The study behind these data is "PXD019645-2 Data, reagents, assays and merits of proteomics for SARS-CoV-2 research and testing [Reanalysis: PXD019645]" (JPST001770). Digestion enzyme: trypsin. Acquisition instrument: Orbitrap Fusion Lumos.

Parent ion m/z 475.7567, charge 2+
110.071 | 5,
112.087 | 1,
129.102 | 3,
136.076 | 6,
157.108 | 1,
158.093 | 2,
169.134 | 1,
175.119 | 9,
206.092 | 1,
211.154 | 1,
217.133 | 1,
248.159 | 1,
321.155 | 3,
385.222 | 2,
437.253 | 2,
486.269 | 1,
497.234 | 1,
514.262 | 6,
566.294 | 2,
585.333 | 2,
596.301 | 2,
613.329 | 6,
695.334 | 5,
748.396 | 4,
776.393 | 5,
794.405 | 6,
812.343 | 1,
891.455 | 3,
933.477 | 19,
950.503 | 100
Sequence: RVEEVYR
ID confidence: confident, 99%
PTMs: none; Elemental formula: C41H67N13O13; Share of listed intensity explained: 82%
Marked peaks: 175.12 -> y1, 437.25 -> y3, 566.29 -> y4, 695.33 -> y5, 794.41 -> y6, 385.22 -> b3, 514.26 -> b4, 613.33 -> b5, 776.39 -> b6, 157.11 -> y1-H2O, 158.09 -> y1-NH3, 321.16 -> y2-NH3, 497.23 -> b4-NH3, 596.30 -> b5-NH3, 486.27 -> a4, 585.33 -> a5, 748.40 -> a6, 950.50 -> parent, 112.09 -> imm R-NH3, 136.08 -> imm Y